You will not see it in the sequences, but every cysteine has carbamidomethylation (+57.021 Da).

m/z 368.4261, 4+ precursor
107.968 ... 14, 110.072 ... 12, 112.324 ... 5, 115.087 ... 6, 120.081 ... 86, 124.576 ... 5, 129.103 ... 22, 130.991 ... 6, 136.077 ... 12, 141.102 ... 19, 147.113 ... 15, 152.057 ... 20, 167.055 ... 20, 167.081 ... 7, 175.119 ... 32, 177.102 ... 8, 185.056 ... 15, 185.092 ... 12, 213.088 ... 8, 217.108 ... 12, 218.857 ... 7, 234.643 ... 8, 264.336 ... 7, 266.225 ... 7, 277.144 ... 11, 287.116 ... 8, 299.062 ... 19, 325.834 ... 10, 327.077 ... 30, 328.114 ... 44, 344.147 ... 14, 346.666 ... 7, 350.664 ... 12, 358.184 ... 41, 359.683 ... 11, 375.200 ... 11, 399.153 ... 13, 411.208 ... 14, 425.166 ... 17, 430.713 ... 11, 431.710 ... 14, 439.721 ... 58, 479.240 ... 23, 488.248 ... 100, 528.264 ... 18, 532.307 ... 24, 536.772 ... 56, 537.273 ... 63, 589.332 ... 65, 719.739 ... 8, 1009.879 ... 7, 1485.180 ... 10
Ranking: {"APDDPPGSHEHRR": "98%"}
Mods: none | Calculated monoisotopic mass: 1469.6760 Da | Bonds covered: 7 of 12 | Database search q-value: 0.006 | From protein: Putative NAD(P)H nitroreductase (BTH_II1923, Q2T3Y2) | Location: 88-100 | Taxon: Burkholderia thailandensis | Measured neutral mass: 1469.675 Da
Fragment annotation:
107.968 ... 14 (?), 110.072 ... 12 (imm H), 112.324 ... 5 (?), 115.087 ... 6 (?), 120.081 ... 86 (?), 124.576 ... 5 (?), 129.103 ... 22 (?), 130.991 ... 6 (?), 136.077 ... 12 (?), 141.102 ... 19 (a_2), 147.113 ... 15 (?), 152.057 ... 20 (?), 167.055 ... 20 (?), 167.081 ... 7 (?), 175.119 ... 32 (y_1), 177.102 ... 8 (?), 185.056 ... 15 (?), 185.092 ... 12 (?), 213.088 ... 8 (?), 217.108 ... 12 (?), 218.857 ... 7 (?), 234.643 ... 8 (y_3(2+)), 264.336 ... 7 (?), 266.225 ... 7 (?), 277.144 ... 11 (?), 287.116 ... 8 (?), 299.062 ... 19 (?), 325.834 ... 10 (y_8(3+)), 327.077 ... 30 (?), 328.114 ... 44 (internal-PDD), 344.147 ... 14 (?), 346.666 ... 7 (?), 350.664 ... 12 (y_12(4+)), 358.184 ... 41 (y_9(3+)), 359.683 ... 11 (?), 375.200 ... 11 (?), 399.153 ... 13 (b_4), 411.208 ... 14 (y_6(2+)), 425.166 ... 17 (internal-PDDP), 430.713 ... 11 (y_7-H2O(2+)), 431.710 ... 14 (?), 439.721 ... 58 (y_7(2+)), 479.240 ... 23 (y_8-H2O(2+)), 488.248 ... 100 (y_8(2+)), 528.264 ... 18 (y_9-NH3(2+)), 532.307 ... 24 (?), 536.772 ... 56 (y_9(2+)), 537.273 ... 63 (y_9(2+) isotope), 589.332 ... 65 (?), 719.739 ... 8 (?), 1009.879 ... 7 (?), 1485.180 ... 10 (?)

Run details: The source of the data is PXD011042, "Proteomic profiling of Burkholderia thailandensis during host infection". The study's record names Homo sapiens and Burkholderia thailandensis. The study applies BONCAT labelling (azidonorleucine incorporated through an engineered methionyl-tRNA synthetase, then biotin click chemistry and streptavidin enrichment) to Burkholderia thailandensis. It profiles the bacterial proteome during infection of A549 human lung epithelial cells and compares it with bacterial monoculture in LB. Input lysates and enriched eluates were analysed, with three biological replicates per condition for the quantitative comparison. Click reaction with biotin-alkyne and streptavidin enrichment; short SDS-PAGE lane cut into 10 bands, in-gel trypsin digestion; nanoLC C18 coupled to Q Exactive, data-dependent top-15, label-free spectral counting. Recorded for this sample: extract: total lysate (input); fraction: gel band 9. Protease used: trypsin. Run on Q Exactive.